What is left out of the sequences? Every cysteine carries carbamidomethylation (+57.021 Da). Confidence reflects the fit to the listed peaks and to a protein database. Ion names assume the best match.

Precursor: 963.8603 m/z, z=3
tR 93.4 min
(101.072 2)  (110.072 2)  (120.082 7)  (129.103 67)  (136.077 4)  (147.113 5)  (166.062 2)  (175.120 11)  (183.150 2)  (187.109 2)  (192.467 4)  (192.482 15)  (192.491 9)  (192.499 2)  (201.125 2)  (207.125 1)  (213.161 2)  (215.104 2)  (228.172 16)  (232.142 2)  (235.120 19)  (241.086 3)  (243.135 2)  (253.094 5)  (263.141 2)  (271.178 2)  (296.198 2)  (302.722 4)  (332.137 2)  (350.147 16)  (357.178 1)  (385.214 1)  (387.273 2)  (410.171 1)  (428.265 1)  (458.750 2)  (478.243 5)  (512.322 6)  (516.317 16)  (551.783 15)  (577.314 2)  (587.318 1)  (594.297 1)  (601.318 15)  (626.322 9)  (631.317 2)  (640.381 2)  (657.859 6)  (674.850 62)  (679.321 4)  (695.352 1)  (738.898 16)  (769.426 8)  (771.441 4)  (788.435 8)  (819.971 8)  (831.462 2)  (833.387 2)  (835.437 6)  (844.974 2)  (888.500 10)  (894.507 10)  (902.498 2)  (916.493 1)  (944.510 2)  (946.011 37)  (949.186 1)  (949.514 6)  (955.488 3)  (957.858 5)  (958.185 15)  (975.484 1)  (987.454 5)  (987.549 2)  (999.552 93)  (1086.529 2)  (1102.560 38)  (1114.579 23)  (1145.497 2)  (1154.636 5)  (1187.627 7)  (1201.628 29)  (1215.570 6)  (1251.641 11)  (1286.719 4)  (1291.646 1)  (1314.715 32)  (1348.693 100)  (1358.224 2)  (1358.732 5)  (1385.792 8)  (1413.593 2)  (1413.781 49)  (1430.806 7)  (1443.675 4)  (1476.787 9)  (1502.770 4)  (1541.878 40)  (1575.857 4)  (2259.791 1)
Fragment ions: 175.12 y1; 387.27 y3; 516.32 y4; 831.46 y7; 902.50 y8; 999.55 y9; 1114.58 y10; 1251.64 y11; 626.32 y11++; 1348.69 y12; 674.85 y12++; 1476.79 y13; 738.90 y13++; 1575.86 y14; 788.44 y14++; 844.97 y15++; 894.51 y16++; 987.55 y18++; 512.32 b4; 640.38 b5; 769.43 b6; 385.21 b6++; 916.49 b7; 458.75 b7++; 1102.56 b9; 551.78 b9++; 1201.63 b10; 601.32 b10++; 1314.72 b11; 657.86 b11++; 1413.78 b12; 1541.88 b13; 771.44 b13++; 819.97 b14++; 888.50 b15++; 946.01 b16++; 1187.63 b21++; 1358.22 b24++; 271.18 y2-NH3; 1358.73 y24-NH3++; 1286.72 a11; 1385.79 a12; 957.86 prec-H2O+++; 958.19 prec-NH3+++; 187.11 internal DV-CO; 201.13 internal TV; 207.13 internal PH-CO; 213.16 internal VI; 215.10 internal DV; 228.17 internal VK; 235.12 internal PH; 243.14 internal LE; 253.09 internal HD; 350.15 internal PHD; 478.24 internal KPHD; 101.07 imm Q; 110.07 imm H; 120.08 imm F
Sequence: RLLEQEFADVIVKPHDPATVDEVLR, probability 99%
Mass error: +6.7 ppm
Intensity explained: 80%
Bonds covered: 17 of 24
Organism: Homo sapiens
Precursor neutral mass: 2888.559 Da

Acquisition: Origin (species): Homo sapiens. Proteins were subjected to digestion with trypsin. Frag. method: HCD.